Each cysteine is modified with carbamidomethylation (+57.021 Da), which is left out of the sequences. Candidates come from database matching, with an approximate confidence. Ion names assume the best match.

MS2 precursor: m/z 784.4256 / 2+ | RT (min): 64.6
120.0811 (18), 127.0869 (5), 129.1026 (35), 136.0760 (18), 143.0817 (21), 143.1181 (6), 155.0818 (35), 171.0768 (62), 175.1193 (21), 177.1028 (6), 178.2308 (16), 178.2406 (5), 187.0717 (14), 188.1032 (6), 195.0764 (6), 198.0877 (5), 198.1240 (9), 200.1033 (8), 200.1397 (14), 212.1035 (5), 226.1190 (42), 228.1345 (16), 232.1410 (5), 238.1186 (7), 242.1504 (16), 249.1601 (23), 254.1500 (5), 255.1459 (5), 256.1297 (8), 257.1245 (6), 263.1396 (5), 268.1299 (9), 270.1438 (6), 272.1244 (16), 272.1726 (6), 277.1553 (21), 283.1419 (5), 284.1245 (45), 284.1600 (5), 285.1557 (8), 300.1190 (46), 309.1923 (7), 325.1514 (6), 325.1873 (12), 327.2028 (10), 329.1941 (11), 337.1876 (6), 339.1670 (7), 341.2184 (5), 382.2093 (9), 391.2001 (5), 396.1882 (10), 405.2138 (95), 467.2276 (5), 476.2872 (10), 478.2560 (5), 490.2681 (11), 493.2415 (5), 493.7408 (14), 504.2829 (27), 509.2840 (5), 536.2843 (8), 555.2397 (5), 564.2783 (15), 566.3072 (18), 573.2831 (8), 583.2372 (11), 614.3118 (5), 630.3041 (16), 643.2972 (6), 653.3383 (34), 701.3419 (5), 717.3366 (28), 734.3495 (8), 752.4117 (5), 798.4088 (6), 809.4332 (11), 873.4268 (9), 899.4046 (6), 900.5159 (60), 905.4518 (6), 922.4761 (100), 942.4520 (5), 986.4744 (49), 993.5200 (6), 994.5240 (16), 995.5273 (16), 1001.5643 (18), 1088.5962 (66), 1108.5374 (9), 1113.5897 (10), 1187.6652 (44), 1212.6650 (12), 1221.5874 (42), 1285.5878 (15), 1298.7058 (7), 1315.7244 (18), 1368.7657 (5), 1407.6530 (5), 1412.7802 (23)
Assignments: {"175.1193": "y1 +R", "272.1726": "y2 +P", "798.4088": "y7", "1113.5897": "y10 +TTL", "1212.6650": "y11 +V", "200.1033": "b2 +AQ", "257.1245": "b3 +G", "255.1459": "y2-NH3", "391.2001": "y7-NH3++", "994.5240": "y9-H2O", "339.1670": "b4-NH3", "995.5273": "b10-H2O"}
Interpretation: AQGVVTTLENVSPPR
Match confidence: uncertain
Measured neutral mass: 1566.837 Da

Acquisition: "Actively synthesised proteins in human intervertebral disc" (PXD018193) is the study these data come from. Source species: Homo sapiens. Sample details: material: nucleus pulposus; treatment: ex vivo explant culture with heavy arginine and lysine in hypoxia (1% oxygen); time: 7 days; medium: arginine- and lysine-free alpha-MEM with 10% dialysed FBS, Arg6 and Lys4. The digesting enzyme was trypsin. Acquisition details: instrument Orbitrap Fusion Lumos, fragmentation HCD.